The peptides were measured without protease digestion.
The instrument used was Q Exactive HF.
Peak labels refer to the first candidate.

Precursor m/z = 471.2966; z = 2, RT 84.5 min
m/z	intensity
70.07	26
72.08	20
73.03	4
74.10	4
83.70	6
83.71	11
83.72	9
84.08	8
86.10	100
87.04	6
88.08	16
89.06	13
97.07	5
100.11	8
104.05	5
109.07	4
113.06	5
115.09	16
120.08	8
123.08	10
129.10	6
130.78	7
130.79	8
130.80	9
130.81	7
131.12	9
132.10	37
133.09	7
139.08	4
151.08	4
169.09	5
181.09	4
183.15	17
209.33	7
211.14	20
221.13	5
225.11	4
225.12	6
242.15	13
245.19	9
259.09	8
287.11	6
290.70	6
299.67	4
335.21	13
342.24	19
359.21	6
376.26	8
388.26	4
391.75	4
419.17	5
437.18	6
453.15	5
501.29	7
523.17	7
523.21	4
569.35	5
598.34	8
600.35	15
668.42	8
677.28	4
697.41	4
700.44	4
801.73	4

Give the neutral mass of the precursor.
940.579 Da, i.e. (m/z − 1.00728) × 2.

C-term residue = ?
Leucine or isoleucine, L/I.

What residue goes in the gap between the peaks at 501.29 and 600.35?
Taking the difference yields 99.06, in agreement with valine (V), residue mass 99.07.

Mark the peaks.
y1 = 132.10; y2 = 245.19; y3 = 342.24; y6 = 700.44; b2 = 242.15; b4 = 501.29; b5 = 600.35; b6 = 697.41; b2-NH3 = 225.12; PL-CO internal = 183.15; PL internal = 211.14; KMV internal = 359.21; imm(P) = 70.07; imm(V) = 72.08; imm(K-NH3) = 84.08; imm(L/I) = 86.10; imm(M) = 104.05

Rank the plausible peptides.
  LQKMVPLL, 99%

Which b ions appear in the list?
b2, b4, b5 and b6.

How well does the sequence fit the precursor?
Using the theoretical m/z of 471.2963, one obtains an error of +0.7 ppm.